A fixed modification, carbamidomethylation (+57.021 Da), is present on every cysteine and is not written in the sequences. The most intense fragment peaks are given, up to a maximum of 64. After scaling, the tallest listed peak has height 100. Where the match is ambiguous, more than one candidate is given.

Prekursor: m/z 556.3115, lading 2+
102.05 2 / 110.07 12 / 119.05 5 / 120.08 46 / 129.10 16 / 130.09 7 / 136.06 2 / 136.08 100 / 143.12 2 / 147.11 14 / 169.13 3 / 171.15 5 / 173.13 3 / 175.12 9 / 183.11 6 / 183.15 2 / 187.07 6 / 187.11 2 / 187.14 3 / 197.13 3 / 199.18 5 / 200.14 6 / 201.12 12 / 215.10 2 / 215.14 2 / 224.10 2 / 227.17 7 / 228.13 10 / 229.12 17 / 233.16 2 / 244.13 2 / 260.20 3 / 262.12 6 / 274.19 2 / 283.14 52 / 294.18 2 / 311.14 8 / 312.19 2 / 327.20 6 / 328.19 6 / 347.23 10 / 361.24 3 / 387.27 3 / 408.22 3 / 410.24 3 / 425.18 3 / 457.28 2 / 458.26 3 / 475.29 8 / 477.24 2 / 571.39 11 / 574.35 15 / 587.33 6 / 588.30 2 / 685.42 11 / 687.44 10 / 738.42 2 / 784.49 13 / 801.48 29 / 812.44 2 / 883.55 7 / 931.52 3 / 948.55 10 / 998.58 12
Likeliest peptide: YFNLVQSLK, very strong, 99%
Precursor error: +1.0 ppm; Cleavages seen: 8 of 8; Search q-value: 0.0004; Species: Dictyostelium discoideum; Measured neutral mass: 1110.608 Da
Identified fragments: [(120.08, "F immonium"), (129.10, "y1-H2O"), (130.09, "y1-NH3"), (136.08, "Y immonium"), (147.11, "y1"), (173.13, "int SL-CO"), (183.11, "int SL-H2O"), (200.14, "int NL-CO"), (201.12, "int SL"), (228.13, "int NL"), (260.20, "y2"), (262.12, "int FN"), (283.14, "a2"), (311.14, "b2"), (327.20, "int NLV"), (347.23, "y3"), (425.18, "b3"), (457.28, "y4-H2O"), (458.26, "y4-NH3"), (475.29, "y4"), (574.35, "y5"), (687.44, "y6"), (801.48, "y7"), (931.52, "y8-NH3"), (948.55, "y8")]
Probably co-isolated: IDVVNPLTIK (2+), giving b2 229.12, b3 328.19, y3 361.24, y6 685.42, y7 784.49, y9 998.58

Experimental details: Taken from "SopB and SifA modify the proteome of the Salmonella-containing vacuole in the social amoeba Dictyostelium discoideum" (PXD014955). Species in the dataset: Dictyostelium discoideum and Salmonella enterica subsp. enterica serovar Typhimurium str. 14028S. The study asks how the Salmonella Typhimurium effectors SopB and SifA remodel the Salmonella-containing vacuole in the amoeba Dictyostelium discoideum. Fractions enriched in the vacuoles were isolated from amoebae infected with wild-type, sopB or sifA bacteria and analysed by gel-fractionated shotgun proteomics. The sample: fraction: gel slice 3. Digestion of the proteins employed trypsin. Spectra were acquired by HCD fragmentation; the instrument was Q Exactive.